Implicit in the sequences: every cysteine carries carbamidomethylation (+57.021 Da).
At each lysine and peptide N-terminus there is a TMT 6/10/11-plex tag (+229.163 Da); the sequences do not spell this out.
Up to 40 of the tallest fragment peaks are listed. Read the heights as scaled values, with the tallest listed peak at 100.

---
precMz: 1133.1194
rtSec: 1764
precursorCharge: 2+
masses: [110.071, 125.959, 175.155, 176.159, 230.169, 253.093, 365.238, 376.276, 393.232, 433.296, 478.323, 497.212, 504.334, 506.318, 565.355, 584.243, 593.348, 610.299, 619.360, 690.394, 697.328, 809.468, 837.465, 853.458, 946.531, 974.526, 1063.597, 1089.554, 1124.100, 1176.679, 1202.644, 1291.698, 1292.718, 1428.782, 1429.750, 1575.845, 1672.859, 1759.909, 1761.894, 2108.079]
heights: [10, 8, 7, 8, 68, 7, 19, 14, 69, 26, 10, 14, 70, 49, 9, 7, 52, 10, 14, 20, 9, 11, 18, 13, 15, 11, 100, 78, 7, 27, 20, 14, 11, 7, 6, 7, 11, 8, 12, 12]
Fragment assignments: 376.276 y1 | 433.296 y2 | 504.334 y3 | 619.360 y4 | 853.458 y6 | 1063.597 y8 | 1176.679 y9 | 1291.698 y10 | 1428.782 y11 | 1672.859 y13 | 1759.909 y14 | 393.232 b1 | 506.318 b2 | 593.348 b3 | 690.394 b4 | 837.465 b5 | 974.526 b6 | 1089.554 b7 | 1202.644 b8 | 1575.845 b11 | 1761.894 b13 | 365.238 a1 | 478.323 a2 | 565.355 a3 | 809.468 a5 | 946.531 a6 | 1124.100 parent-H2O++ | 253.093 internal HD | 497.212 internal PFHD | 610.299 internal PFHDI | 110.071 imm H | 230.169 tag ion
Best candidate: YISPFHDIPLYADAGK
Assignment confidence: 0.99
PTMs: only the fixed ones; Chemical formula: C102[13C]8H163N21[15N]2O28; Calculated mass: 2264.2247 Da; Precursor mass error: -0.2 ppm; Share of listed intensity explained: 92%; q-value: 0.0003; Protein match: inorganic diphosphatase (PPA1, A0A8V0ZLD1); Residues: 28-43

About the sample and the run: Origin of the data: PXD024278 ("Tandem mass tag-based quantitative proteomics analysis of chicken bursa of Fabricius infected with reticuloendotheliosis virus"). The biological source of the sample is Gallus gallus. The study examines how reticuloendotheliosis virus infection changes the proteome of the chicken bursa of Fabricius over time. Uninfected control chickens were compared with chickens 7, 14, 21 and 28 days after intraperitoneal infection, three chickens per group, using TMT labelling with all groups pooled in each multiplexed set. Experimental condition: strain: specific-pathogen-free chicken; material: bursa of Fabricius; fraction: 5. Proteolysis was carried out with trypsin. Acquired on Q Exactive Plus with HCD.